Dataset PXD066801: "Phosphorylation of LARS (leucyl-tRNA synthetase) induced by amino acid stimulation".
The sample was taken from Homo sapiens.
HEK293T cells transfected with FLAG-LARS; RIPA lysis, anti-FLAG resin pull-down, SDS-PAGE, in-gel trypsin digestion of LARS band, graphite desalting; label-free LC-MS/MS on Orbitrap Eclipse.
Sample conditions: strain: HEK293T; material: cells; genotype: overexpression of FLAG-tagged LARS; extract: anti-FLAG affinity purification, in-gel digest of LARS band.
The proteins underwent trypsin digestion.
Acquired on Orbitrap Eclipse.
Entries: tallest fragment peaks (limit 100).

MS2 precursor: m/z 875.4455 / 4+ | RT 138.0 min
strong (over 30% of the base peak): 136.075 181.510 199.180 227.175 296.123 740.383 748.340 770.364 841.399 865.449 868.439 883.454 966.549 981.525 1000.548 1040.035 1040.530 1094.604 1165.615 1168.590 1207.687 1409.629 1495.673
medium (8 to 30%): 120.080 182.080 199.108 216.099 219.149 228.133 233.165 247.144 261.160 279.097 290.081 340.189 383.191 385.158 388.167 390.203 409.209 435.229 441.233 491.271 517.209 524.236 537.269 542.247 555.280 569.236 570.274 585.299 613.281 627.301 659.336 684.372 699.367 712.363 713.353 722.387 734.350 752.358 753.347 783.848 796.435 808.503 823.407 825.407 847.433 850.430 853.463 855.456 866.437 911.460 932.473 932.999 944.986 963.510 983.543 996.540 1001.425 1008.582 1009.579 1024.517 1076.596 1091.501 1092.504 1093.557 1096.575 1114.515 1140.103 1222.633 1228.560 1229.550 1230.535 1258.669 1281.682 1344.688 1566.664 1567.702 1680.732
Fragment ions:
182.08,y1+ +Y
296.12,y2+ +N
409.21,y3+ +L
569.24,y4+ +C(+57.02)
1409.63,y12+
227.18,b2+ +II
796.44,b7+
853.46,b8+ +G
966.55,b9+ +L
1094.60,b10+ +Q
1207.69,b11+ +L
279.10,y2-NH3+
1076.60,b10-H2O+
199.18,a2+
383.19,internal-PSPT
441.23,internal-PTLE
517.21,internal-EC(+57.02)LN
542.25,internal-PLESD
570.27,internal-PTLEE
613.28,internal-PLESDA
136.08,imm Y
Candidate peptides:
1) IIPTLEEGLQLPSPTATSQLPLESDAVEC(+57.02)LNY - 0.90
Calculated monoisotopic mass: 3497.7487 Da
Error: +1.2 ppm
Explained intensity: 25%
Bond coverage: 11 of 31
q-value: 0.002
Source protein: Heterogeneous nuclear ribonucleoprotein K (HNRNPK, P61978)
Location: 104-135
Protein's organism: Homo sapiens
Neutral mass: 3497.753 Da